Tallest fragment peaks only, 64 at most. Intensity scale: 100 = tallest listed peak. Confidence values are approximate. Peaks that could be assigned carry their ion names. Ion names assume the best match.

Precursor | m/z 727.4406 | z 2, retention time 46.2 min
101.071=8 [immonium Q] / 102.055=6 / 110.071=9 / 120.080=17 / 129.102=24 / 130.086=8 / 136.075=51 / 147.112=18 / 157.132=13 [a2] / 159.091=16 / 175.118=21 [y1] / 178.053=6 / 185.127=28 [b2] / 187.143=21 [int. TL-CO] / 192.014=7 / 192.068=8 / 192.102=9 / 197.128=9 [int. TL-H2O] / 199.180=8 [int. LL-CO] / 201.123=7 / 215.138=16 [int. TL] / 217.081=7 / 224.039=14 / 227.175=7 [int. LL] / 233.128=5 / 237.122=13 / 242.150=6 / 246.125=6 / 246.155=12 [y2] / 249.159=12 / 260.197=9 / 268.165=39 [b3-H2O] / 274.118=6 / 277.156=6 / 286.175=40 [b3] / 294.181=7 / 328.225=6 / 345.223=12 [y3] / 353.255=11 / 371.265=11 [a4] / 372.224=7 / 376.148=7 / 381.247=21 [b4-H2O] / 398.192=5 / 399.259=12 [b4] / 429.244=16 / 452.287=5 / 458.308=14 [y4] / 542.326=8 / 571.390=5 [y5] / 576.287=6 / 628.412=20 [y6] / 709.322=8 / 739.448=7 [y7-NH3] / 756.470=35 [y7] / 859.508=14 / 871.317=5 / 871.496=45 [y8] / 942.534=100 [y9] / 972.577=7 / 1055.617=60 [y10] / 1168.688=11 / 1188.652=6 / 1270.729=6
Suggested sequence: LATLLADQGIIVAR [near certain, 99%]
Measured neutral mass: 1452.867 Da
Further peaks fit a co-eluting peptide: YTSEIGFIIGPQK (2+, m/z 726.89): y1 at 147.112 | y3 at 372.224 | y4 at 429.244 | y5 at 542.326 | y11 at 1188.652

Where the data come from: The proteins underwent trypsin digestion. Measurements were performed with Q Exactive HF as the instrument.